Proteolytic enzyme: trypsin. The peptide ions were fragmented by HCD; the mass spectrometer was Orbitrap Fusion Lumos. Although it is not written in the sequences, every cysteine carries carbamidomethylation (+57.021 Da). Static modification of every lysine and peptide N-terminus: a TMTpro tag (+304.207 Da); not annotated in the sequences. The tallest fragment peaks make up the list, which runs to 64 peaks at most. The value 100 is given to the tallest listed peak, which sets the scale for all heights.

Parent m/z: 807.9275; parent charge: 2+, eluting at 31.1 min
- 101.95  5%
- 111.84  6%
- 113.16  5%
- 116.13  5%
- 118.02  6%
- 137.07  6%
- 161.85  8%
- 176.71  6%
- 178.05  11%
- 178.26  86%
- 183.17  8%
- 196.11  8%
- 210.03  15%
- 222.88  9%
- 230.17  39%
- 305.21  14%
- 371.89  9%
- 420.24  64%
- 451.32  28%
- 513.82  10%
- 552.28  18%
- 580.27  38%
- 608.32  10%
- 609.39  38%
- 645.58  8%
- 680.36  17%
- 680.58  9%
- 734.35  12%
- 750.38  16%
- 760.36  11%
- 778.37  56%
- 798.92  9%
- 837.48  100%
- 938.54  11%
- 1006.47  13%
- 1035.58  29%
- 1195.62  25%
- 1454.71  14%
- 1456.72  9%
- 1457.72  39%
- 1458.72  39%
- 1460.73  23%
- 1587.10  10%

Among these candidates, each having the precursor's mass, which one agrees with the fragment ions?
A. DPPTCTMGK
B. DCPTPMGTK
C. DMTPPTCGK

Selected: B, DCPTPMGTK. b and y ions that find a matching peak: 3 for A, 10 for B and 3 for C.

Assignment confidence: 99%
Peak assignments:
| m/z | ion |
|---|---|
| 305.21 | intact tag |
| 420.24 | b1 |
| 451.32 | y1 |
| 552.28 | a2 |
| 580.27 | b2 |
| 609.39 | y3 |
| 750.38 | a4 |
| 760.36 | b4-H2O |
| 778.37 | b4 |
| 798.92 | precursor-H2O++ |
| 837.48 | y5 |
| 938.54 | y6 |
| 1006.47 | b6 |
| 1035.58 | y7 |
| 1195.62 | y8 |